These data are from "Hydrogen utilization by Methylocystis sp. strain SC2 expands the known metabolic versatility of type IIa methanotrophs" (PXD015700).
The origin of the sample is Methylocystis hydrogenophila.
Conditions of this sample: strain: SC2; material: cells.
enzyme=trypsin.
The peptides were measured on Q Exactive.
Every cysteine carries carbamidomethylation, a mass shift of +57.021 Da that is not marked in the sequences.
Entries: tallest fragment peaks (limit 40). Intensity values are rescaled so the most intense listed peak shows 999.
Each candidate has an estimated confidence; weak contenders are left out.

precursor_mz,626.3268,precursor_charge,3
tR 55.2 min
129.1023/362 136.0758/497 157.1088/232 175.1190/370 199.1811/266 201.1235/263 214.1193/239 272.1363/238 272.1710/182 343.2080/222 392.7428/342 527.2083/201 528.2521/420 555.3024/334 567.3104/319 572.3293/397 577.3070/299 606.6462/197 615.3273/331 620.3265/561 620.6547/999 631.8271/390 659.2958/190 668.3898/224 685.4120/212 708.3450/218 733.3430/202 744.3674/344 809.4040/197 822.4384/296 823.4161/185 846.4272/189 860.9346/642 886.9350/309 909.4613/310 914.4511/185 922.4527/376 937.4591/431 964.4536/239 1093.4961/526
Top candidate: RPVFDEYGEVIGSRPR, probability 99%
Elemental formula: C83H129N25O25
Mass error: -0.3 ppm
Intensity explained: 57%
Bonds covered: 9 of 15
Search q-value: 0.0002
Precursor neutral mass: 1875.959 Da
Order taken from the database: P2-D5, Y7-G8, G12-R14
Assigned peaks: 136.0758 = imm(Y); 157.1088 = y_1-H2O; 175.1190 = y_1; 272.1710 = y_2; 343.2080 = y_6^2; 392.7428 = y_7^2; 555.3024 = y_5-NH3; 567.3104 = y_10^2; 572.3293 = y_5; 615.3273 = b_5; 620.3265 = precursor-H2O^3; 620.6547 = precursor-NH3^3; 631.8271 = y_11^2; 668.3898 = y_6-NH3; 685.4120 = y_6; 744.3674 = b_6; 860.9346 = y_15^2; 964.4536 = b_8; 1093.4961 = b_9